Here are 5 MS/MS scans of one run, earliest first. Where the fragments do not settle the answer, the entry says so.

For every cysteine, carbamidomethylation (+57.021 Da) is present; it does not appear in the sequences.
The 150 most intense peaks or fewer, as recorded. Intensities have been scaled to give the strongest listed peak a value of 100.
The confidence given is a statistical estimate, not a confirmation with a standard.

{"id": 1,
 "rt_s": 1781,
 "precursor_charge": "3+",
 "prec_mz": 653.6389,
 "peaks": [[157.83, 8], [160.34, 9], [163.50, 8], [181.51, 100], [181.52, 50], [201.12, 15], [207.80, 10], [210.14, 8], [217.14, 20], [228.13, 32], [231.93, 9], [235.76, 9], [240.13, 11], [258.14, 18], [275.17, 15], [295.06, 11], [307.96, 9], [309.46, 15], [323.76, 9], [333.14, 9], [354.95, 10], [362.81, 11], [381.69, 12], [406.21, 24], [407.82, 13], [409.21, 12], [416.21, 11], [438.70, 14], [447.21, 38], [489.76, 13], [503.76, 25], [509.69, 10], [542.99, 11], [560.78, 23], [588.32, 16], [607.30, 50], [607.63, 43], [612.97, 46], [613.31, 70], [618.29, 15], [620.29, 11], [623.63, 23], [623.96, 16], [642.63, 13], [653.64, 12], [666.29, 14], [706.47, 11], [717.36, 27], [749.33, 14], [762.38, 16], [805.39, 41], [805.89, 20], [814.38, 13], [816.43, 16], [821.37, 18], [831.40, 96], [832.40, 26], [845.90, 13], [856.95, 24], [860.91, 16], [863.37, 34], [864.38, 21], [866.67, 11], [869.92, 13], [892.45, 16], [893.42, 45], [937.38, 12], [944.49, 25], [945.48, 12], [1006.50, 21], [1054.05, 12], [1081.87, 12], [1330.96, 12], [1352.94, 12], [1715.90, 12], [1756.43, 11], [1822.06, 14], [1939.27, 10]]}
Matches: unassigned

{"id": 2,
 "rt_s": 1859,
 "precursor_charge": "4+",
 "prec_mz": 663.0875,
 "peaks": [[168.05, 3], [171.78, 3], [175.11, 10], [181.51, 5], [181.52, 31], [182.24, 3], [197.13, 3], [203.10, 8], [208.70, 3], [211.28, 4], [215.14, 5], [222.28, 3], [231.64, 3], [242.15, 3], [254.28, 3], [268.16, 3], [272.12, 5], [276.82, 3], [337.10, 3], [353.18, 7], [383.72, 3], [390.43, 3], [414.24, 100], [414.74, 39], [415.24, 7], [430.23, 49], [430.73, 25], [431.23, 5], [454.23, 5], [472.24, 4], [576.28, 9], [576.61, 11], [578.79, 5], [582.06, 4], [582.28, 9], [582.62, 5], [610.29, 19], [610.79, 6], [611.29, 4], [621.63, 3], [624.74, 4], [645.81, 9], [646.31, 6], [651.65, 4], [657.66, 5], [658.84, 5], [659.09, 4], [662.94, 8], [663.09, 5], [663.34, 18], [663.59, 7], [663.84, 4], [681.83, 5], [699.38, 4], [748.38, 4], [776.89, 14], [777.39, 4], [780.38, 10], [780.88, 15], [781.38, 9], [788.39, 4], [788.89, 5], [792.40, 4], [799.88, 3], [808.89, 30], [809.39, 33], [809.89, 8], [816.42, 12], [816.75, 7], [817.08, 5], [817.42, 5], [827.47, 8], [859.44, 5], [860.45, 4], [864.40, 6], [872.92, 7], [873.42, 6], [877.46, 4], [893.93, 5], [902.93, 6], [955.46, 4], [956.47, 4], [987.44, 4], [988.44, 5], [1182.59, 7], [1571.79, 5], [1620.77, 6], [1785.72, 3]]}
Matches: no peptide assigned

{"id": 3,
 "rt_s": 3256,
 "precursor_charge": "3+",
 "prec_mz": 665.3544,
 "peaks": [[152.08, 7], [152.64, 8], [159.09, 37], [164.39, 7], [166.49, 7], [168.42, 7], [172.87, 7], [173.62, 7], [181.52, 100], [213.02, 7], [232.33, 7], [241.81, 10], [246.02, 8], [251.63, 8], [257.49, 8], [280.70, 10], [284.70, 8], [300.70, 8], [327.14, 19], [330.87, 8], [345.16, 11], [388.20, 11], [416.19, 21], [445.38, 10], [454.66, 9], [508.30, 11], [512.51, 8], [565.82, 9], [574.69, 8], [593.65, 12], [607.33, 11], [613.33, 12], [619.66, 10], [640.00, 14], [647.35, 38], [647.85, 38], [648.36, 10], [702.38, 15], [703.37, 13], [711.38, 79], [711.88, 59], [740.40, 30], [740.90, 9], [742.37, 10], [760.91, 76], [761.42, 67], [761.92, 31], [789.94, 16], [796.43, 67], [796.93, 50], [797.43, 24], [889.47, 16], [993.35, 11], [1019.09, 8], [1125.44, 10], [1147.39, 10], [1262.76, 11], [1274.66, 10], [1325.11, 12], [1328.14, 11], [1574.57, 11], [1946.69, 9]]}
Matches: unknown

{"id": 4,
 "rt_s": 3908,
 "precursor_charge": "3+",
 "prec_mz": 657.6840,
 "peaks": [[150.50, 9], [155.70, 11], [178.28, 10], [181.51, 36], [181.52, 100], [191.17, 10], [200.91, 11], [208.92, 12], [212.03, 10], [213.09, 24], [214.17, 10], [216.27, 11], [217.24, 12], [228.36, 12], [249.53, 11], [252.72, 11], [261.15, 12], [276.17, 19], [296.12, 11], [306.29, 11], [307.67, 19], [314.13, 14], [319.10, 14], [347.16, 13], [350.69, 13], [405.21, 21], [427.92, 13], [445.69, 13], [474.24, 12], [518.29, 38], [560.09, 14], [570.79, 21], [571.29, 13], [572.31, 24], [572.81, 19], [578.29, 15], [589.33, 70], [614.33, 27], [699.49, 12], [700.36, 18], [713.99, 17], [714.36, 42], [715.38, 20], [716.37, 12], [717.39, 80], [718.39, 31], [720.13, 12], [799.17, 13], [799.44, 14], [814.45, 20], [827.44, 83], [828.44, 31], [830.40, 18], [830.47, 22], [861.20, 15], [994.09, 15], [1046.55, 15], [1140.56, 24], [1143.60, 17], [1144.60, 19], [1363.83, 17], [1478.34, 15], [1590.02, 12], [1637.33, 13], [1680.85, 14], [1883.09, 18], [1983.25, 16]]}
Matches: no peptide assigned

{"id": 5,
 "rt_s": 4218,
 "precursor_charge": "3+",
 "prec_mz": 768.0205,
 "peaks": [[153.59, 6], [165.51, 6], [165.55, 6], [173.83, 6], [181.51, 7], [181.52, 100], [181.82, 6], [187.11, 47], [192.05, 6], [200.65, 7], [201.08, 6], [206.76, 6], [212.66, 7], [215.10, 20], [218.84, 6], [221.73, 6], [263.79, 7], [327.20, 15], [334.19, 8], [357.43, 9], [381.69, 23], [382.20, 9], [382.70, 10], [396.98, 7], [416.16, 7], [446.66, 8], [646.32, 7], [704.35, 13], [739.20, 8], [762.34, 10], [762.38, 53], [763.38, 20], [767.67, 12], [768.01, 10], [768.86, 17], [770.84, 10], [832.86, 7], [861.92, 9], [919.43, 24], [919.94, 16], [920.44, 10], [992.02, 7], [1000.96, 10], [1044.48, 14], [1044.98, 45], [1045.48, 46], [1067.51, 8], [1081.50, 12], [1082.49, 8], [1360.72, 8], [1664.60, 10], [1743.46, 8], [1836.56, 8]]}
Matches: not identified

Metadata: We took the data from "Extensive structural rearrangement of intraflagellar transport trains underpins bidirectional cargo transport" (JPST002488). Organism(s): Chlamydomonas reinhardtii. Deciliated cilia cross-linked in situ with 1 mM DSSO, acetone precipitated, reduced, alkylated, digested with trypsin/LysC, C18 desalted, fractionated by Superdex 30 size exclusion chromatography; Orbitrap Eclipse LC-MS with FAIMS at several compensation voltages. Sample details: strain: CC-4422 (dhc1b-3, mt+); genotype: dhc1b-3 temperature-sensitive dynein-2 heavy chain mutant; material: cilia; treatment: 34 °C for 10 hours, in situ DSSO cross-linking; medium: Tris-acetate-phosphate (TAP); extract: DSSO cross-linked peptides, size exclusion chromatography fraction; fraction: SEC C4. Proteolysis was carried out with trypsin. Instrument | Orbitrap Eclipse.